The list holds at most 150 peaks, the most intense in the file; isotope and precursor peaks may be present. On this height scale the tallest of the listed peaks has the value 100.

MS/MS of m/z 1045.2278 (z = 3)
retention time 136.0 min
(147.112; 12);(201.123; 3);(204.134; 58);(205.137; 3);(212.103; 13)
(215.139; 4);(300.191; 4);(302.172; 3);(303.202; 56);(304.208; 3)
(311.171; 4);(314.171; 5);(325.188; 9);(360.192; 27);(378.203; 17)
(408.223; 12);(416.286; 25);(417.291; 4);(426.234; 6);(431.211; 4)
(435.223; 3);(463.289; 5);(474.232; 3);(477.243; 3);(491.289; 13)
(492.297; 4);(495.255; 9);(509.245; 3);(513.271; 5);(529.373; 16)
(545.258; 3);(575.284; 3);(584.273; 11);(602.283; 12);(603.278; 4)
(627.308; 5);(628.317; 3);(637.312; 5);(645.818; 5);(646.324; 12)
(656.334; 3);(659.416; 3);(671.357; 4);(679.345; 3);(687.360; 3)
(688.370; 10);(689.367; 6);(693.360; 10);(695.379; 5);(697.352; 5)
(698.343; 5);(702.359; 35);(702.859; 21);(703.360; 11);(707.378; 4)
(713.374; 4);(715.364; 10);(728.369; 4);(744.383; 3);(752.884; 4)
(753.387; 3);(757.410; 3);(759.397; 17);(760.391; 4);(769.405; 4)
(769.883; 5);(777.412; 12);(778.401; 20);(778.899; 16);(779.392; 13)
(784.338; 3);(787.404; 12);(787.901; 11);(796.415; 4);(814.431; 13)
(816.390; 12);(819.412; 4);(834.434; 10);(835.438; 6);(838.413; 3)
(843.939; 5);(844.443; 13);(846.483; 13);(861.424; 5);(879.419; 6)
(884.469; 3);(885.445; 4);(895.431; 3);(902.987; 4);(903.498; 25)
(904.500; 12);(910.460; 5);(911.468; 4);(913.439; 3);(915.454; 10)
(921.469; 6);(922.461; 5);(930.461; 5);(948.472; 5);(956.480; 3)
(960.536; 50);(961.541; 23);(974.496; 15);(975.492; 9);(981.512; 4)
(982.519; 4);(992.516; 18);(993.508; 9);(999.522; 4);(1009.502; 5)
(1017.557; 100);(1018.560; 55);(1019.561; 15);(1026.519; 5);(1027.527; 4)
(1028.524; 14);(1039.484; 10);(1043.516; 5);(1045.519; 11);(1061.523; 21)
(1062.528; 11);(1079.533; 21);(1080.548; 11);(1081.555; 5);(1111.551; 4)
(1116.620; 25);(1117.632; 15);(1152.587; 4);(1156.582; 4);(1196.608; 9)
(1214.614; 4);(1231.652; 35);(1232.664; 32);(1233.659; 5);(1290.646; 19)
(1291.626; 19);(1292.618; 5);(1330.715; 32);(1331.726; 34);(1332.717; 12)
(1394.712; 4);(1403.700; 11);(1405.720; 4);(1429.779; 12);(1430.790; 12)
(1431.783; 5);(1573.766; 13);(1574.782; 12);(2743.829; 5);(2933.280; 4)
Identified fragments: 147.112 y1; 204.134 y2; 303.202 y3; 416.286 y4; 529.373 y5; 846.483 y8; 903.498 y9; 960.536 y10; 1017.557 y11; 1116.620 y12; 1231.652 y13; 1330.715 y14; 1429.779 y15; 215.139 b2; 378.203 b3; 491.289 b4; 777.412 b8; 834.434 b9; 921.469 b10; 992.516 b11; 1079.533 b12; 1290.646 b14; 1403.700 b15; 1214.614 y13-NH3; 360.192 b3-H2O; 688.370 b7-H2O; 759.397 b8-H2O; 974.496 b11-H2O; 1061.523 b12-H2O; 1573.766 b17-H2O; 463.289 a4; 201.123 SL internal; 212.103 PN internal; 300.191 SLV internal; 302.172 LTS internal; 314.171 VVD internal; 325.188 PNL internal; 426.234 PNLT internal; 431.211 STEL internal; 435.223 TYLG internal; 205.137 y2 M+1; 304.208 y3 M+1; 417.291 y4 M+1; 492.297 b4 M+1; 689.367 b7-H2O M+1; 835.438 b9 M+1; 904.500 y9 M+1; 961.541 y10 M+1; 975.492 b11-H2O M+1; 1018.560 y11 M+1; 1019.561 y11 M+2; 1062.528 b12-H2O M+1; 1117.632 y12 M+1; 1232.664 y13 M+1; 1233.659 y13 M+2; 1331.726 y14 M+1; 1430.790 y15 M+1; 1431.783 y15 M+2; 1574.782 b17-H2O M+1
Best match: ITYLGGTAGSASPNLTSLVVDVGGGSTELIVGK, firm
Modified residues: none
Elemental formula: C137H229N35O48
Calculated mass: 3132.6554 Da
Share of listed intensity explained: 62%
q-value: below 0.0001
Protein: Ppx/GppA phosphatase N-terminal domain-containing protein (Bd0061, Q6MRL6)
Location: 115-147
Precursor neutral mass: 3132.662 Da
Residues whose order the peaks leave open: I1-T2, G5-A8, P13-N14, T16-L18, S26-E28

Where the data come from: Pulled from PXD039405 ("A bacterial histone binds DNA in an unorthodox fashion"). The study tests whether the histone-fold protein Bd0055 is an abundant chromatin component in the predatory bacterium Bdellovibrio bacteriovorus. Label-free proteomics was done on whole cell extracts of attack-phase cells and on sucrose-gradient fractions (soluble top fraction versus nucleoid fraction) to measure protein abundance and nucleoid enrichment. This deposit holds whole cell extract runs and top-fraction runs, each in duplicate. Conditions of this sample: organism: Bdellovibrio bacteriovorus; material: cells; extract: whole cell extract; method: Q Exactive, HCD, 120 min gradient. The sample was digested using trypsin. Acquired with HCD fragmentation.